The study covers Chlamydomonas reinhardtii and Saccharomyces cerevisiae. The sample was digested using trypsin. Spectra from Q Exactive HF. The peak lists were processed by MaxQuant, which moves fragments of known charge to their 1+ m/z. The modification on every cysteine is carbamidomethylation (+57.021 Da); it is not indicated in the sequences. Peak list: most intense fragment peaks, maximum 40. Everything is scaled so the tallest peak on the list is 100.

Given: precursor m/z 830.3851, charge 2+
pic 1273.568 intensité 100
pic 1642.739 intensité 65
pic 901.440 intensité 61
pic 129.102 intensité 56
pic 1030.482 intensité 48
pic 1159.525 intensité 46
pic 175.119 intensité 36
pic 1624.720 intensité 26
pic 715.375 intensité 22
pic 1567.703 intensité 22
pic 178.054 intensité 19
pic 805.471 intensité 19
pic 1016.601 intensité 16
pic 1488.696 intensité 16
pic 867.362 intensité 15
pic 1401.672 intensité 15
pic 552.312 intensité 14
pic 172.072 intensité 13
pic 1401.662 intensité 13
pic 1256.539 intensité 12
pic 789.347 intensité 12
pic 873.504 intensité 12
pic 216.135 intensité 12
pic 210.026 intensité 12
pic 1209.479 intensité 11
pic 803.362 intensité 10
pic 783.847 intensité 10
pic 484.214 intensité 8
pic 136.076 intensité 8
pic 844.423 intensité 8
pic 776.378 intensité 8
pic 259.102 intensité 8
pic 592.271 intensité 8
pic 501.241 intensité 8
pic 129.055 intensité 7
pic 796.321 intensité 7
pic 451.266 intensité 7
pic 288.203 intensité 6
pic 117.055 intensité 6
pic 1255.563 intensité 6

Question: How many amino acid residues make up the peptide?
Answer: 14 amino acid residues.

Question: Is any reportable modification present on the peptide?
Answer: None.

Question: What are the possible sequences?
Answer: NGSKNEEGEYTYLR [0.99]

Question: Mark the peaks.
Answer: 136.076 -> imm Y, 172.072 -> b2, 175.119 -> y1, 216.135 -> internal SK, 259.102 -> b3, 288.203 -> y2, 451.266 -> y3, 484.214 -> b5-NH3, 501.241 -> b5, 552.312 -> y4, 715.375 -> y5, 844.423 -> y6, 901.440 -> y7, 1030.482 -> y8, 1159.525 -> y9, 1255.563 -> y10-H2O, 1256.539 -> y10-NH3, 1273.568 -> y10, 1401.662 -> y11, 1488.696 -> y12

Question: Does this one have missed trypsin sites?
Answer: Missed sites: 1, after K4.